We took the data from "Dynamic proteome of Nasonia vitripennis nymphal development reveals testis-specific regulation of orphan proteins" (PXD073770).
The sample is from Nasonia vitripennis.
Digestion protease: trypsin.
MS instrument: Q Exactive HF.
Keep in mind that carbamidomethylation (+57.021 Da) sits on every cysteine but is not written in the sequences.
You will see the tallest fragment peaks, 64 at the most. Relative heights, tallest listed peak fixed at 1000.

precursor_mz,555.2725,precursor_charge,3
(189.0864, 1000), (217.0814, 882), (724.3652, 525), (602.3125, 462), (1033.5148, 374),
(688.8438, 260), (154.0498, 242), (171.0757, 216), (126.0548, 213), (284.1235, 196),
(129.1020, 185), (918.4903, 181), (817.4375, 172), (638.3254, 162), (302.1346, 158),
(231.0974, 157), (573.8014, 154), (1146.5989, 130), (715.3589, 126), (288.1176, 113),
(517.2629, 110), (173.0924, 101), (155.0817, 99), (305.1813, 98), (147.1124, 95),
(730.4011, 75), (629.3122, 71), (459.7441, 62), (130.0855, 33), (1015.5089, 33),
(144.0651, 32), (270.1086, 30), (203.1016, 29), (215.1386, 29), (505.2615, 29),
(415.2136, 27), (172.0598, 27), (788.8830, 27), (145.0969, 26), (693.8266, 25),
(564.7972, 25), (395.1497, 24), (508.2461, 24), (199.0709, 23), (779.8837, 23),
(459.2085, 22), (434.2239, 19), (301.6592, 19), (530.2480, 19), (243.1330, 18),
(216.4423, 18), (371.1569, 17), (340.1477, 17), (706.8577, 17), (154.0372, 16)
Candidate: SEATEIDTSKPAESAK (very strong, 99%)
Modified residues: none
Calculated mass: 1662.7948 Da
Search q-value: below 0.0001
Precursor neutral mass: 1662.796 Da
Stretches of unproven order: S14-A15
Labelled peaks:
(189.0864, 1000) a2, (217.0814, 882) b2, (724.3652, 525) y14++, (602.3125, 462) y6, (1033.5148, 374) y10,
(688.8438, 260) y13++, (154.0498, 242) unknown, (171.0757, 216) unknown, (126.0548, 213) unknown, (284.1235, 196) int(EAT-H2O),
(129.1020, 185) y1-H2O, (918.4903, 181) y9, (817.4375, 172) y8, (638.3254, 162) y12++, (302.1346, 158) int(EAT),
(231.0974, 157) int(TE), (573.8014, 154) y11++, (1146.5989, 130) y11, (715.3589, 126) y14-H2O++, (288.1176, 113) b3,
(517.2629, 110) y10++, (173.0924, 101) int(AT), (155.0817, 99) int(AT-H2O), (305.1813, 98) y3, (147.1124, 95) y1,
(730.4011, 75) y7, (629.3122, 71) y12-H2O++, (459.7441, 62) y9++, (130.0855, 33) y1-NH3, (1015.5089, 33) y10-H2O,
(144.0651, 32) unknown, (270.1086, 30) b3-H2O, (203.1016, 29) int(TE-CO), (215.1386, 29) int(EI-CO), (505.2615, 29) y5,
(415.2136, 27) unknown, (172.0598, 27) unknown, (788.8830, 27) y15++, (145.0969, 26) int(AT-CO), (693.8266, 25) unknown,
(564.7972, 25) y11-H2O++, (395.1497, 24) unknown, (508.2461, 24) unknown, (199.0709, 23) b2-H2O, (779.8837, 23) y15-H2O++,
(459.2085, 22) int(TEID), (434.2239, 19) y4, (301.6592, 19) y6++, (530.2480, 19) unknown, (243.1330, 18) int(EI),
(216.4423, 18) unknown, (371.1569, 17) b4-H2O, (340.1477, 17) unknown, (706.8577, 17) unknown, (154.0372, 16) unknown